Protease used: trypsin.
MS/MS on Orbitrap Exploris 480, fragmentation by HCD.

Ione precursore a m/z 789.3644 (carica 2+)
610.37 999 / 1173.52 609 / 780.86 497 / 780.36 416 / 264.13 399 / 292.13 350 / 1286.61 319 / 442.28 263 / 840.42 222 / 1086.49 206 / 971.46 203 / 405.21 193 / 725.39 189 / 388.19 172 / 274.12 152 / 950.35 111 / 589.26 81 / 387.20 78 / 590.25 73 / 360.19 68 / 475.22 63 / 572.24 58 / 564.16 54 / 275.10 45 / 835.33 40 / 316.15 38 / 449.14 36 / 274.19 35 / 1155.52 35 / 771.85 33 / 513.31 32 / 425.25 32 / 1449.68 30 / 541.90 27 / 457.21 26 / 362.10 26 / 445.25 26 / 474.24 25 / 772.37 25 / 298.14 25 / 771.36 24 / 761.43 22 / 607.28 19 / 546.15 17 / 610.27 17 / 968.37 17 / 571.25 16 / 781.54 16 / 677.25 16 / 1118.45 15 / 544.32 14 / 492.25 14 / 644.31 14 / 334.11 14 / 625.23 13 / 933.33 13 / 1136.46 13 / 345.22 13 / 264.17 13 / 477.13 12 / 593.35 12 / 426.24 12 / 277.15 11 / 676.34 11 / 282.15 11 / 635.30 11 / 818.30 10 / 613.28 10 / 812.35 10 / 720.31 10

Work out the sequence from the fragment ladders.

Charge 2+ and m/z 789.3644 put the neutral mass of the precursor at 1576.714 Da.

y series, read from the C-terminus, starting from water plus a proton (19.018):
y2 274.19: +255.17 = maybe R + V; order not shown
y3 345.22: +71.03 = A
y4 442.28: +97.06 = P
y5 513.31: +71.03 = A
y6 610.37: +97.06 = P
y7 725.39: +115.02 = D
y8 840.42: +115.03 = D
y9 971.46: +131.04 = M
y10 1086.49: +115.03 = D
y11 1173.52: +87.03 = S
y12 1286.61: +113.09 = L/I
y13 1449.68: +163.07 = Y
Difference between MH+ and the last y ion: 128.04 = Q

b ladder (N-terminus first), start = proton (1.007):
b2 292.13: +291.12 = maybe Q + Y; order not shown
b3 405.21: +113.08 = L/I
b4 492.25: +87.04 = S
b(n) 968.37: +476.12 = unidentified residues
b(n) 1136.46: +168.09 = maybe A + P; order not shown

Result: QYLSDMDDPAPA<255.17>, incomplete where a mass is shown. Each L may be isoleucine.

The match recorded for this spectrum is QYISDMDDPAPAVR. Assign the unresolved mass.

- VR: calculated 255.170, observed 255.17
Its calculated mass is 1576.719 Da, and the precursor gives 1576.714.

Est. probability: 99%
Peak identities: 264.13 = a2, 274.12 = b2-H2O, 274.19 = y2, 277.15 = YI internal, 292.13 = b2, 298.14 = ISD-H2O internal, 316.15 = ISD internal, 334.11 = SDM internal, 345.22 = y3, 362.10 = DMD internal, 387.20 = b3-H2O, 388.19 = b3-NH3, 405.21 = b3, 425.25 = y4-NH3, 442.28 = y4, 449.14 = SDMD internal, 474.24 = b4-H2O, 475.22 = b4-NH3, 477.13 = DMDD internal, 492.25 = b4, 513.31 = y5, 589.26 = b5-H2O, 590.25 = b5-NH3, 610.37 = y6, 635.30 = y12-NH3++, 720.31 = b6-H2O, 725.39 = y7, 780.36 = parent-H2O++, 780.86 = parent-H2O++ isotope, 835.33 = b7-H2O, 840.42 = y8, 950.35 = b8-H2O, 968.37 = b8, 971.46 = y9, 1086.49 = y10, 1118.45 = b10-H2O, 1136.46 = b10, 1155.52 = y11-H2O, 1173.52 = y11, 1286.61 = y12, 1449.68 = y13